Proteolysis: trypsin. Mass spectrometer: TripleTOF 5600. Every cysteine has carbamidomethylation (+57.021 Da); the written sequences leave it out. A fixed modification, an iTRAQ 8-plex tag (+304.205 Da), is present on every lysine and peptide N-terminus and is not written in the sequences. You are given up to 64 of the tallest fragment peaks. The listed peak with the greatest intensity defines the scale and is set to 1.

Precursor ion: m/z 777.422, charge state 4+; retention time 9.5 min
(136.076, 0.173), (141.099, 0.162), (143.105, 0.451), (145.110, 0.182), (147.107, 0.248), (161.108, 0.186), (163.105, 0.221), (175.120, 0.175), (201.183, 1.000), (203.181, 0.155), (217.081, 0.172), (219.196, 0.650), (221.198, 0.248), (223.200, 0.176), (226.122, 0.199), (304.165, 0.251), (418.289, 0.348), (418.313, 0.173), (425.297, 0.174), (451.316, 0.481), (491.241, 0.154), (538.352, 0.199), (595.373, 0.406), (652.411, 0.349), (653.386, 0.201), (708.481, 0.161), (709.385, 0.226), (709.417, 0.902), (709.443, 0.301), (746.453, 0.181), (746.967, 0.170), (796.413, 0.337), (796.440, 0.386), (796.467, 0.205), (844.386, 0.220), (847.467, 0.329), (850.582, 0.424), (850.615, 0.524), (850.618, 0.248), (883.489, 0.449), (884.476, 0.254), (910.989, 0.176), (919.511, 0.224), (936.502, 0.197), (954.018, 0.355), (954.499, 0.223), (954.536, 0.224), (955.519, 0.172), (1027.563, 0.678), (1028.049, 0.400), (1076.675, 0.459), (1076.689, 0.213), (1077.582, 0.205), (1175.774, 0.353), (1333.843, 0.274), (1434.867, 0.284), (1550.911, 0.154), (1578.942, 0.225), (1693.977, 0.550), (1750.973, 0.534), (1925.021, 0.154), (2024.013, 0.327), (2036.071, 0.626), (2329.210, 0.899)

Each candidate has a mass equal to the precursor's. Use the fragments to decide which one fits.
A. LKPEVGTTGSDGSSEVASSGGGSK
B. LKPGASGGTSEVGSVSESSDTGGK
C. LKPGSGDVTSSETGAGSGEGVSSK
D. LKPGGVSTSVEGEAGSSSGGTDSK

Result: A, LKPEVGTTGSDGSSEVASSGGGSK. Matched b and y fragment ions: 21 for A, 4 for B, 6 for C and 5 for D.

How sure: 0.99
Fragment annotation: {"SE internal": 217.08, "b1": 418.29, "y1": 451.32, "y2": 538.35, "y3": 595.37, "y5": 709.42, "b9(2+)": 746.45, "y6": 796.44, "b11(2+)": 847.47, "b2": 850.58, "y7": 883.49, "b13-17(2+)": 910.99, "b13(2+)": 919.51, "y8-18": 936.50, "b14-18(2+)": 954.02, "y8": 954.50, "b15(2+)": 1027.56, "b4": 1076.69, "b5": 1175.77, "b7": 1333.84, "b8": 1434.87, "b10": 1578.94, "b11": 1693.98, "b12": 1750.97, "b14": 1925.02, "b15-18": 2036.07}